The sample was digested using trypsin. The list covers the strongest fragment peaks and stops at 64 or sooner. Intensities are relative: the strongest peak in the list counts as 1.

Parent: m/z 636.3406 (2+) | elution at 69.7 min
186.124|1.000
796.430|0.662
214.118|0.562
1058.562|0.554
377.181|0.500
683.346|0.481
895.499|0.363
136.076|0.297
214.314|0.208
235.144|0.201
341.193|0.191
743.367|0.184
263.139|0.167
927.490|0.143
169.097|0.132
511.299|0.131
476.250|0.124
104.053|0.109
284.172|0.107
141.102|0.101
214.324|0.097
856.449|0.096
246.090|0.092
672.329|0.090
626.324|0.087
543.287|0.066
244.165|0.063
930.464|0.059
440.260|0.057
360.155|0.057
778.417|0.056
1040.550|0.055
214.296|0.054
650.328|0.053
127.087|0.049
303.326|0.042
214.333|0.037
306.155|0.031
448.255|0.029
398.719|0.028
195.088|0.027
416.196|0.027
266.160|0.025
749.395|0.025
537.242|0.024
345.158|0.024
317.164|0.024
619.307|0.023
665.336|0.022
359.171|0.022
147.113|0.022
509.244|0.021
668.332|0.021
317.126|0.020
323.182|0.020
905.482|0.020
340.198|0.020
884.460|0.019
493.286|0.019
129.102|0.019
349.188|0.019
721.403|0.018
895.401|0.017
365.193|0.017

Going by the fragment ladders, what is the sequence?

The 2+ precursor at m/z 636.3406 corresponds to a neutral mass of 1270.667 Da.

y ions in order from the C-terminus, measured from water plus a proton (19.018):
y1 147.113: +128.095 = K
y2 284.172: +137.059 = H
y3 341.193: +57.021 = G
y4 440.260: +99.067 = V
y5 511.299: +71.039 = A
y6 626.324: +115.025 = D
y7 683.346: +57.022 = G
y8 796.430: +113.084 = L/I
y9 895.499: +99.069 = V
y10 1058.562: +163.063 = Y
The last y ion falls 213.11 short of MH+, which corresponds to a mass that would fit G + R, or N + V

From the N-terminus, the b series, with one proton (1.007) as its origin:
b2 214.118: +213.111 = a mass that would fit G + R, or N + V
b3 377.181: +163.063 = Y
b4 476.250: +99.069 = V

Putting the steps together: [213.111]YVLGDAVGHK. This is not a full sequence. L is written for L/I.

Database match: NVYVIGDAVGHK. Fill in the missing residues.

213.111 Da is NV, whose residues add up to 213.111.
Calculated mass 1270.667 Da; observed 1270.667 Da.

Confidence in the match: secure, 99%
Explained peaks:
ion	m/z
y1-H2O	129.102
imm. Y	136.076
y1	147.113
a2	186.124
internal GH	195.088
b2	214.118
internal VY-CO	235.144
internal VY	263.139
y2-H2O	266.160
y2	284.172
y3-H2O	323.182
y3	341.193
a3	349.188
b3-H2O	359.171
b3-NH3	360.155
internal AVGH	365.193
b3	377.181
y8^2+	398.719
y4	440.260
y9^2+	448.255
b4	476.250
y5	511.299
y6	626.324
y7-H2O	665.336
y7	683.346
b7-H2O	743.367
y8-H2O	778.417
y8	796.430
y9	895.499
y10-H2O	1040.550
y10	1058.562